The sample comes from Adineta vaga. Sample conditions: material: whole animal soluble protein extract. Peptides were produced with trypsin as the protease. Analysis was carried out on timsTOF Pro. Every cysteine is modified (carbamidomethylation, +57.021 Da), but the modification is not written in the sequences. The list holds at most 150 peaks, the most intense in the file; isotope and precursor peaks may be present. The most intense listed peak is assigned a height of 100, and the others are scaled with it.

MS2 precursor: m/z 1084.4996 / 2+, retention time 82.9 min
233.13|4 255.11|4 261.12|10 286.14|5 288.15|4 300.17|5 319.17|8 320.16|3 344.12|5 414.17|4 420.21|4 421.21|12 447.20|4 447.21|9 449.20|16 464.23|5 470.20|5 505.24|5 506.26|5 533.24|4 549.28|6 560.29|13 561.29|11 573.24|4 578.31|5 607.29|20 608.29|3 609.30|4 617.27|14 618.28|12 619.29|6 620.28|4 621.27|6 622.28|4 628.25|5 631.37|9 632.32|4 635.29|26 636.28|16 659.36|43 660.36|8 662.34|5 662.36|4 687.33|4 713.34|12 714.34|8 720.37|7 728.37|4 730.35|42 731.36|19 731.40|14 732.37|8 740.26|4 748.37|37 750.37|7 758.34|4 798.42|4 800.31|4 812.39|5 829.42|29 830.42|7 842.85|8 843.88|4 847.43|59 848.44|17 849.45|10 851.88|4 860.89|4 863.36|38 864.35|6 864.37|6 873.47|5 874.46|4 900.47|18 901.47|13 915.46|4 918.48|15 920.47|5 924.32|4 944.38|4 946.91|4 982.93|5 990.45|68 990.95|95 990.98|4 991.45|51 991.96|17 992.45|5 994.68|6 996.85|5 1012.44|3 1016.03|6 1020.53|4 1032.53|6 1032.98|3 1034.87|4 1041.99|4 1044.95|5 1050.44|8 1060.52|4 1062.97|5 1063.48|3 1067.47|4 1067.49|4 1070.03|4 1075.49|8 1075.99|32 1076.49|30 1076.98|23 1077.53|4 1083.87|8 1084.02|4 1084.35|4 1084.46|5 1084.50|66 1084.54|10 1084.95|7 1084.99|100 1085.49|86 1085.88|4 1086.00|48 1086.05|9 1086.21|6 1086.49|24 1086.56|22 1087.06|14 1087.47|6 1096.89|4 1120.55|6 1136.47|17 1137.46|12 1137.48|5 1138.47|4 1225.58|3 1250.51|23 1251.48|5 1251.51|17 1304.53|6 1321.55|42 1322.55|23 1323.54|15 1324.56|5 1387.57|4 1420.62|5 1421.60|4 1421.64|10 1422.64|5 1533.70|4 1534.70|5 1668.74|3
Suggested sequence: STPYWLVANSWNEDWGDK - 0.99
Explained intensity: 68% | Cleavages seen: 12 of 17 | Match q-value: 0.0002 | Neutral mass: 2166.985 Da | Termini: one end was not made by the enzyme
Ion assignments: 319.17 y_3 +GDK, 505.24 y_4 +W, 620.28 y_5 +D, 863.36 y_7 +NE, 1136.47 y_9 +SW, 1250.51 y_10 +N, 1321.55 y_11 +A, 1420.62 y_12 +V, 1533.70 y_13 +L, 990.45 y_16^2 +PYW, 286.14 b_3 +STP, 449.20 b_4 +Y, 635.29 b_5 +W, 748.37 b_6 +L, 847.43 b_7 +V, 918.48 b_8 +A, 1032.53 b_9 +N, 1304.53 y_11-NH3, 758.34 y_13-H2O^2, 851.88 y_14-NH3^2, 617.27 b_5-H2O, 730.35 b_6-H2O, 829.42 b_7-H2O, 900.47 b_8-H2O, 421.21 a_4, 607.29 a_5, 720.37 a_6, 1075.49 precursor-H2O^2, 1075.99 precursor-NH3^2, 1084.50 precursor^2, 233.13 internal PY-CO, 261.12 internal PY, 300.17 internal WL, 560.29 internal PYWL, 659.36 internal PYWLV, 608.29 a_5 M+1, 660.36 internal PYWLV M+1, 731.36 b_6-H2O M+1, 830.42 b_7-H2O M+1, 848.44 b_7 M+1, 864.35 y_7 M+1, 901.47 b_8-H2O M+1, 990.95 y_16^2 M+1, 991.45 y_16^2 M+2, 991.96 y_16^2 M+3, 1076.49 precursor-NH3^2 M+1, 1084.99 precursor^2 M+1, 1085.49 precursor^2 M+2, 1086.00 precursor^2 M+3, 1137.46 y_9 M+1, 1138.47 y_9 M+2, 1251.51 y_10 M+1, 1322.55 y_11 M+1, 1534.70 y_13 M+1